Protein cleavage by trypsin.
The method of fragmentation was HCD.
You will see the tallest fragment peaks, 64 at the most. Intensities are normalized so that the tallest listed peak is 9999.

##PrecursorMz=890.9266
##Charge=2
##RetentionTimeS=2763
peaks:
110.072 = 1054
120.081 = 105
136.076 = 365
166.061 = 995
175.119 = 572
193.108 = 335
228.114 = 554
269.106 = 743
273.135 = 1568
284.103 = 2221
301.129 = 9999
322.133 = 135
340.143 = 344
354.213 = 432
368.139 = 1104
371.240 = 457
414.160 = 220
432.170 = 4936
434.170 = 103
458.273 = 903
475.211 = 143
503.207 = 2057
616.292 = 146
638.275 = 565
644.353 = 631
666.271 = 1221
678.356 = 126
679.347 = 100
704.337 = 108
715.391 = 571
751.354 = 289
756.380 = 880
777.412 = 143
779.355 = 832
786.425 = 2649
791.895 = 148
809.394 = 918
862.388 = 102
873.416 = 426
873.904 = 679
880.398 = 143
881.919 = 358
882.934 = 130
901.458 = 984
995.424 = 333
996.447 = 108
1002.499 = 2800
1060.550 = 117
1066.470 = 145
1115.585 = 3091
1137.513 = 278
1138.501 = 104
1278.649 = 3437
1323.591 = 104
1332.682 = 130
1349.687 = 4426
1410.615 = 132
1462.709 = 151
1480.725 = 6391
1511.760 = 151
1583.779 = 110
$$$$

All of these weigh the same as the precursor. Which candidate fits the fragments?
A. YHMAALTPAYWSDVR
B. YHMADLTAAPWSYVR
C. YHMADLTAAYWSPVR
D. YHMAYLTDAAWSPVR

D

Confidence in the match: 0.99
Peak assignments:
Imm-H: 110.07
Imm-Y: 136.08
y1: 175.12
internal HM: 269.11
a2: 273.14
b2: 301.13
internal HMA: 340.14
y3-NH3: 354.21
y3: 371.24
b3-H2O: 414.16
b3: 432.17
y4: 458.27
a4: 475.21
b4: 503.21
a5: 638.28
y5: 644.35
b5: 666.27
y6: 715.39
b6: 779.36
y7: 786.43
y14(2+): 809.39
b7-H2O: 862.39
b7: 880.40
prec-H2O(2+): 881.92
y8: 901.46
b8: 995.42
y9: 1002.50
b9: 1066.47
y10: 1115.59
b10: 1137.51
y11: 1278.65
b11: 1323.59
y12: 1349.69
b12: 1410.62
y13-H2O: 1462.71
y13: 1480.73